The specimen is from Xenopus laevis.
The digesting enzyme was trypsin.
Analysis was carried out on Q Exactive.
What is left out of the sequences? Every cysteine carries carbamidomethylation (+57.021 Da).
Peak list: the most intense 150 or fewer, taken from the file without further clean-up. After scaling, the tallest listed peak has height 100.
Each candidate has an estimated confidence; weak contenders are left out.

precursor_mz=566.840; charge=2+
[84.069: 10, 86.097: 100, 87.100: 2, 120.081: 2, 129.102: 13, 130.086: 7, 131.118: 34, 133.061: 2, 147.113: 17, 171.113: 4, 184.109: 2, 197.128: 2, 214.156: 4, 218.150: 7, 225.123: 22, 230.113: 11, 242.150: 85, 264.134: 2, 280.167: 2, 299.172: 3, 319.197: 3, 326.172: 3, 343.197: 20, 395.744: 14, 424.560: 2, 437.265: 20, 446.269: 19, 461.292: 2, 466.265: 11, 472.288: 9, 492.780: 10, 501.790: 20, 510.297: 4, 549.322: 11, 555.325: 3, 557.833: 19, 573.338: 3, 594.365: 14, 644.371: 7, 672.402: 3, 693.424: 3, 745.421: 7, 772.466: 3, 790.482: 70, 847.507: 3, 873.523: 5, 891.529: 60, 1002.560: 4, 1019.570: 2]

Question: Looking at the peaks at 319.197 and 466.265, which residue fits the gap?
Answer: Gap: 147.068 | Match: phenylalanine (F) | Residue mass: 147.068

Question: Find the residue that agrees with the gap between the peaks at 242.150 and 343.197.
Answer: Taking the difference yields 101.047, in agreement with threonine (T), residue mass 101.048.

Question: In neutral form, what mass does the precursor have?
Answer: 1131.665 Da. Working: subtract the proton mass 1.00728 from the m/z, then multiply by 2.

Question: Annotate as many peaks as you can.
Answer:
mz,ion
147.113,y1 +K
218.150,y2 +A
319.197,y3 +T
466.265,y4 +F
594.365,y5 +K
693.424,y6 +V
790.482,y7 +P
395.744,y7++
891.529,y8 +T
446.269,y8++
510.297,y9++ +Q
242.150,b2 +IQ
343.197,b3 +T
129.102,y1-H2O
130.086,y1-NH3
772.466,y7-H2O
873.523,y8-H2O
437.265,y8-H2O++
1002.560,y9-NH3
225.123,b2-NH3
326.172,b3-NH3
214.156,a2
557.833,p-H2O++
197.128,internal PV
230.113,internal QT
472.288,internal PVKF
573.338,internal PVKFT
644.371,internal PVKFTA
86.097,Imm-L/I
120.081,Imm-F
87.100,Imm-L/I 13C

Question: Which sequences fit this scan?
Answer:
- IQTPVKFTAK (prob. 0.99)

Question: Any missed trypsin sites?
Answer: 1, after K6.

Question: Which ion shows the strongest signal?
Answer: That's Imm-L/I at m/z 86.097, in other words the immonium ion of leucine or isoleucine.